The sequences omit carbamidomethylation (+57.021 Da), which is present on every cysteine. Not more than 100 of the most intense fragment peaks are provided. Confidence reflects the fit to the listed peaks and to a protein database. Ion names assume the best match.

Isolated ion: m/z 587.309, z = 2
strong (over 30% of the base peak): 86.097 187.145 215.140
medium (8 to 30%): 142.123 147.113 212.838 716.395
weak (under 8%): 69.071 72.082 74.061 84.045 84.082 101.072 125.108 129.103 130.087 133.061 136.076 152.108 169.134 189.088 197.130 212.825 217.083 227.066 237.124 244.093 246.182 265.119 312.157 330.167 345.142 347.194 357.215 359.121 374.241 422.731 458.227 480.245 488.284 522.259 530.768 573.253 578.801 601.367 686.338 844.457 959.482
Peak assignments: 147.113 y1+; 246.182 y2+; 374.241 y3+; 488.284 y4+; 601.367 y5+; 716.395 y6+; 844.457 y7+; 422.731 y7++; 959.482 y8+; 480.245 y8++; 530.768 y9++; 215.140 b2+; 330.167 b3+; 458.227 b4+; 573.253 b5+; 686.338 b6+; 129.103 y1-H2O+; 130.087 y1-NH3+; 357.215 y3-NH3+; 522.259 y9-NH3++; 197.130 b2-H2O+; 312.157 b3-H2O+; 187.145 a2+; 578.801 precursor-NH3++; 189.088 int TD-CO; 217.083 int TD; 244.093 int DQ; 345.142 int TDQ; 359.121 int DQD; 72.082 immonium V; 74.061 immonium T; 84.045 immonium Q-NH3; 84.082 immonium K-NH3; 86.097 immonium L/I; 101.072 immonium Q
Hits:
* ITDQDLNQVK	99%
Mods: none
Matched intensity: 88%
Bond coverage: 9 of 9
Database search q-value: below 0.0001
Taxon: Cryptococcus neoformans
Neutral mass: 1172.603 Da
Stretches of unproven order: none

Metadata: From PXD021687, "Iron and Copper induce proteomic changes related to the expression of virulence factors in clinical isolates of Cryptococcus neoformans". The sample was taken from Cryptococcus neoformans VNI. Recorded for this sample: strain: clinical isolate 2807 (VNI); material: cytoplasmic protein extract of yeast cells; medium: minimal medium. Protease used: trypsin. Analysis was carried out on Q Exactive HF.